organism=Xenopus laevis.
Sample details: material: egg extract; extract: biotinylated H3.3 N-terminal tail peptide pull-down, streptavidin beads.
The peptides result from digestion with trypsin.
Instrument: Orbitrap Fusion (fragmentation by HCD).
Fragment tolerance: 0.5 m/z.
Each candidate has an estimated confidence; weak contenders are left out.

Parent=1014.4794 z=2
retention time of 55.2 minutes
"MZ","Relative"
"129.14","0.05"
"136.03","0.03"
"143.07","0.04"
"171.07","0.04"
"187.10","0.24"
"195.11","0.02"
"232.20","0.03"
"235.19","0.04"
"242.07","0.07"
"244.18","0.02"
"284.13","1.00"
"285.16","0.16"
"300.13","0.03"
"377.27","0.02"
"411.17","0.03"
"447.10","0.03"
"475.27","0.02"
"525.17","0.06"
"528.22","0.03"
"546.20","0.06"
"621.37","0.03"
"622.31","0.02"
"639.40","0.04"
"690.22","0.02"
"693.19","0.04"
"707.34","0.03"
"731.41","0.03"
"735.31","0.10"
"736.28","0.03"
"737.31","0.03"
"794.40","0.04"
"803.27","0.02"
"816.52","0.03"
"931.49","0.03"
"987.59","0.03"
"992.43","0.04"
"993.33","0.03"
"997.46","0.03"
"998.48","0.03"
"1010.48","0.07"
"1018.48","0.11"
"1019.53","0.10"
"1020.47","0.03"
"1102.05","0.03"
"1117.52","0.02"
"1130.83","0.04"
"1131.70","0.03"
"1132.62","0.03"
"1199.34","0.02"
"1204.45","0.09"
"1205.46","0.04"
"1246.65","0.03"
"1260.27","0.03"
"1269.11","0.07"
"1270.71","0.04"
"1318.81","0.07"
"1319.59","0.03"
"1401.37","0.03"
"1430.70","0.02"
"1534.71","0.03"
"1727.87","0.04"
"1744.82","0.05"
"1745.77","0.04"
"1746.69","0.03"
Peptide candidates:
1. DTTFKNDSTPPTDNPLPPA	90%
Calculated monoisotopic mass: 2026.9484 Da; Precursor mass error: -2.0 ppm; Matched intensity: 50%; Bonds covered: 6 of 18; Protein: Uncharacterized protein (XELAEV_18044446mg, A0A974H3D2); Taxon: Xenopus laevis; Residues the ladder does not order: D1-N6, D7-T9, T12-N14, P15-L16, P18-A19
Assigned peaks: 187.10: y2, 284.13: y3, 1018.48: y10, 707.34: b6, 1010.48: b9, 1204.45: b11, 1534.71: b14, 1744.82: b16, 300.13: b3-H2O, 447.10: b4-H2O, 690.22: b6-NH3, 992.43: b9-H2O, 1727.87: b16-NH3, 794.40: a7, 1205.46: b11+i, 1745.77: b16+i